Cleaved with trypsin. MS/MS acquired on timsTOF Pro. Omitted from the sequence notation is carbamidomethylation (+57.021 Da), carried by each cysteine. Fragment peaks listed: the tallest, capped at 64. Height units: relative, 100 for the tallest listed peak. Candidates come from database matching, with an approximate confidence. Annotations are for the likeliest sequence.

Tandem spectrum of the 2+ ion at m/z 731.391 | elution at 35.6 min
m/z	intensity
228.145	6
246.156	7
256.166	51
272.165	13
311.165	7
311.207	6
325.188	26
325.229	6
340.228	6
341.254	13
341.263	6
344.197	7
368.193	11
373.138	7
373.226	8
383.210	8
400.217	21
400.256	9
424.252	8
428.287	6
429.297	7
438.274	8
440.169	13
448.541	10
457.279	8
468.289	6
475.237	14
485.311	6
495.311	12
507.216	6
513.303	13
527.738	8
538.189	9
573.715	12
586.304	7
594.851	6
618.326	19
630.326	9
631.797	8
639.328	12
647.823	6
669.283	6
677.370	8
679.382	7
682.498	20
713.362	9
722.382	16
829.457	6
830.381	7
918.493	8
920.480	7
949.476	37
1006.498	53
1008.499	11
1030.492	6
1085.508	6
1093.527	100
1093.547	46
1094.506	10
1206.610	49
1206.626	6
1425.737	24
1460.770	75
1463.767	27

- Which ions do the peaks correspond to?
  246.16 is y2 | 618.33 is y6 | 949.48 is y9 | 475.24 is y9^2 | 1006.50 is y10 | 1093.53 is y11 | 1206.61 is y12 | 639.33 is y13^2 | 256.17 is b3 | 513.30 is b6 | 228.15 is y2-H2O | 630.33 is y13-H2O^2 | 438.27 is b5-H2O | 679.38 is b8-H2O | 485.31 is a6 | 722.38 is precursor-H2O^2

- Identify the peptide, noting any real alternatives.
  IAALSGPSFASDVAR
Match confidence: 99%

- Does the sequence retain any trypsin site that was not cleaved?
  Zero missed sites.

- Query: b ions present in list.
  b3 and b6.

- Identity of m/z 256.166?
  m/z 256.166 = b3; the first 3 residues (IAA), charge 1+.

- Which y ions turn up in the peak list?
  y2, y6, y9, y10, y11, y12 and y13.